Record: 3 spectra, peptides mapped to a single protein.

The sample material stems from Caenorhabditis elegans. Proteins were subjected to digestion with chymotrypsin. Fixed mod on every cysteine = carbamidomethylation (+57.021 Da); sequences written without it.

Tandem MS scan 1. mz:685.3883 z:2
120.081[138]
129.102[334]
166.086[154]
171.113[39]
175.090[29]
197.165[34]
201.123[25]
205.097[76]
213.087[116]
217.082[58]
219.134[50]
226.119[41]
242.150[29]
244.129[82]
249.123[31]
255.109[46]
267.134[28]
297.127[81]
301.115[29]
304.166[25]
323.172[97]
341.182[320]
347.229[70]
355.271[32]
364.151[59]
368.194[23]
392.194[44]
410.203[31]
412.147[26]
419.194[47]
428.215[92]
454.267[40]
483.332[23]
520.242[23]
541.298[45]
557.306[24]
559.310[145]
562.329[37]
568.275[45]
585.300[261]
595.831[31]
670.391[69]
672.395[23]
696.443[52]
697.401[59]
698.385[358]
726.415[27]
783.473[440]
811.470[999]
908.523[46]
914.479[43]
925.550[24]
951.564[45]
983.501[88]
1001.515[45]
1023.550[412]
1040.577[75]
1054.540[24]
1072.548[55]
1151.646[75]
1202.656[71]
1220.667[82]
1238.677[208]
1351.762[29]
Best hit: DRLAEILPDKSL - high, 99%
Fragment matches:
y2-H2O 201.123
internal PD 213.087
y2 219.134
internal DK 244.129
b2-NH3 255.109
b6-NH3^2 341.182
y3 347.229
b3-NH3 368.194
internal PDKS 428.215
internal LPDK 454.267
y5-H2O 541.298
a5 557.306
y5 559.310
b5-NH3 568.275
b5 585.300
a6 670.391
y6 672.395
b6 698.385
a7 783.473
b7 811.470
b8 908.523
b9 1023.550
b10 1151.646
b11-H2O 1220.667
b11 1238.677

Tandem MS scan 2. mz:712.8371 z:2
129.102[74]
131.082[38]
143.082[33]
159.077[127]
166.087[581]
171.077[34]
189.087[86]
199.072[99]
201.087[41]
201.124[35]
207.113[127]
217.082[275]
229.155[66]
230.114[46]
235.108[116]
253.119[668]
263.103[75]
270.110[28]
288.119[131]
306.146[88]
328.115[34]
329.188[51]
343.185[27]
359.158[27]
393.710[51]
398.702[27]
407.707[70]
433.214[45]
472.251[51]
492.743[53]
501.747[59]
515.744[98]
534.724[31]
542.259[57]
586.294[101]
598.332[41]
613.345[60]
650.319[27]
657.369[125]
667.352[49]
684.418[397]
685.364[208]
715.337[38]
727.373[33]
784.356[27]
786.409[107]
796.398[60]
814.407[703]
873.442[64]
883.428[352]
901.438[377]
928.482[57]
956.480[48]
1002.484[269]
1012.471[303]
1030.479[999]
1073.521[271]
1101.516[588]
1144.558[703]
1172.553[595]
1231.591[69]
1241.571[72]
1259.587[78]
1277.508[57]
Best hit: SEVRNVESEAASF - high, 99%
Fragment matches:
internal AS-CO 131.082
internal AA 143.082
internal AS 159.077
y1 166.087
a2 189.087
b2-H2O 199.072
internal EA 201.087
b2 217.082
internal AAS 230.114
y2-H2O 235.108
y2 253.119
internal SEA-H2O 270.110
internal SEA 288.119
y3-H2O 306.146
b6^2 343.185
internal SEAA 359.158
b7-H2O^2 398.702
b7^2 407.707
b4 472.251
b9^2 515.744
b10-H2O^2 542.259
b5 586.294
a6 657.369
b6-H2O 667.352
b6 685.364
a7 786.409
b7-H2O 796.398
b7 814.407
a8 873.442
b8-H2O 883.428
b8 901.438
a9 1002.484
b9-H2O 1012.471
b9 1030.479
a10 1073.521
b10 1101.516
a11 1144.558
b11 1172.553
a12 1231.591
b12-H2O 1241.571
b12 1259.587

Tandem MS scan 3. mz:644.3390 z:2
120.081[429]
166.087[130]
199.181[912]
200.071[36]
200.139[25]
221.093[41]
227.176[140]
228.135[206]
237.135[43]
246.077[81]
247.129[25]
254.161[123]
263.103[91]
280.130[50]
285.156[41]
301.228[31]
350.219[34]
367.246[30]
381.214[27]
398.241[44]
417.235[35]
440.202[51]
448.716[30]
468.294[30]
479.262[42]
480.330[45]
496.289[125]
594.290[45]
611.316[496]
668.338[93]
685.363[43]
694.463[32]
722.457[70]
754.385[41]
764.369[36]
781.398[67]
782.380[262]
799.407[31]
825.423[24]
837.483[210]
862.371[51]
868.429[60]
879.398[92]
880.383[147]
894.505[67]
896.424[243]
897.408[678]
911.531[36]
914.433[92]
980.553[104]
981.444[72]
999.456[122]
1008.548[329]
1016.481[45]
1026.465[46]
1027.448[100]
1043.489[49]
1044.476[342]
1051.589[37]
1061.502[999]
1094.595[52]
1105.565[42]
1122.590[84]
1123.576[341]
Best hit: LIPRIEDGNNF - high, 99%
Fragment matches:
imm F 120.081
y1 166.087
a2 199.181
b2 227.176
internal PR 254.161
y2-NH3 263.103
y2 280.130
internal IPR 367.246
b4 480.330
internal PRIE 496.289
internal PRIED 611.316
internal PRIEDG 668.338
a6 694.463
b6 722.457
b7 837.483
b8 894.505
a9 980.553
b9 1008.548
y9-H2O 1043.489
y9-NH3 1044.476
y9 1061.502
a10 1094.595
b10-NH3 1105.565
b10 1122.590

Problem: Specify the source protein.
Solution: Proteasome activator complex subunit 3 (psme-3, Q95PZ7).

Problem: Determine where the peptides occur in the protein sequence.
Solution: DRLAEILPDKSL (51-62), LIPRIEDGNNF (137-147), SEVRNVESEAASF (157-169).

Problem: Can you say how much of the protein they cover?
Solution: 36 of its 248 residues (15%).